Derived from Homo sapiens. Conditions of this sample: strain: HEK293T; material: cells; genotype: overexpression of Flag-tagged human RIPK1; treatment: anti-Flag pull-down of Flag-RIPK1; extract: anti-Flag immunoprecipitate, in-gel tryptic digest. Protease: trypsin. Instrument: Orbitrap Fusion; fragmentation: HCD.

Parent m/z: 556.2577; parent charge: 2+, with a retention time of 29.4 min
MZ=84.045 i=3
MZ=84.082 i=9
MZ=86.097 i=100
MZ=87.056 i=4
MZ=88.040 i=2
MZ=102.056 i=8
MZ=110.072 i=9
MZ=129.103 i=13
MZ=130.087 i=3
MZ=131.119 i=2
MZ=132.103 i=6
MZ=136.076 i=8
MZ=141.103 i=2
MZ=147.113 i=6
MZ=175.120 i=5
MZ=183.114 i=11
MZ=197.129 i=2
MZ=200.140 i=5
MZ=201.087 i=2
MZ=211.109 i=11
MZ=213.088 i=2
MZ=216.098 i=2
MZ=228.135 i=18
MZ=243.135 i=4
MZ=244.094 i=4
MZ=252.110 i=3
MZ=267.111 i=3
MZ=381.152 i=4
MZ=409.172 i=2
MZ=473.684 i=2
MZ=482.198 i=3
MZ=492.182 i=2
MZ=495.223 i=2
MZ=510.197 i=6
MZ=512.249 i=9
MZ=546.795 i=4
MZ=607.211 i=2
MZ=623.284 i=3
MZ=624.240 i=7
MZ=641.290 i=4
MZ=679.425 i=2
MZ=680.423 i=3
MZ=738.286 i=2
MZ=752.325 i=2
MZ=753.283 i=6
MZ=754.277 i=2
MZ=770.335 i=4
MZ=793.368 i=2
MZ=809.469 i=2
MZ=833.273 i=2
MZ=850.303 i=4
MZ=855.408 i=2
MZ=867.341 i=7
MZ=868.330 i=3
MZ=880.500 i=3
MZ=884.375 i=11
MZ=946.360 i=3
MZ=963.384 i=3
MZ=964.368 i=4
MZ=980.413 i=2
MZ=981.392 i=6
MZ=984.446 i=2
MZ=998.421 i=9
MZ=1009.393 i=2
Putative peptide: LNNEEHNEL
Certainty: very high, 99%
PTMs: none; Theoretical neutral mass: 1110.4942 Da; Error: +6.0 ppm; Bonds covered: 6 of 8; Source protein: Receptor-interacting serine/threonine-protein kinase 1 (RIPK1, Q13546); Protein positions: 168-176; Measured neutral mass: 1110.501 Da; Termini: one end was not made by the enzyme; Residues the ladder does not order: H6-E8
Ions assigned: 132.103 is y1; 512.249 is y4; 641.290 is y5; 770.335 is y6; 884.375 is y7; 998.421 is y8; 228.135 is b2; 980.413 is b8; 243.135 is y2-H2O; 495.223 is y4-NH3; 623.284 is y5-H2O; 752.325 is y6-H2O; 981.392 is y8-NH3; 211.109 is b2-NH3; 963.384 is b8-NH3; 482.198 is b8-NH3^2; 200.140 is a2; 216.098 is int(NE-CO); 244.094 is int(NE); 252.110 is int(HN); 267.111 is int(EH); 381.152 is int(EHN); 510.197 is int(NEEH); 84.045 is imm. E-H2O; 86.097 is imm. L/I; 87.056 is imm. N; 102.056 is imm. E; 110.072 is imm. H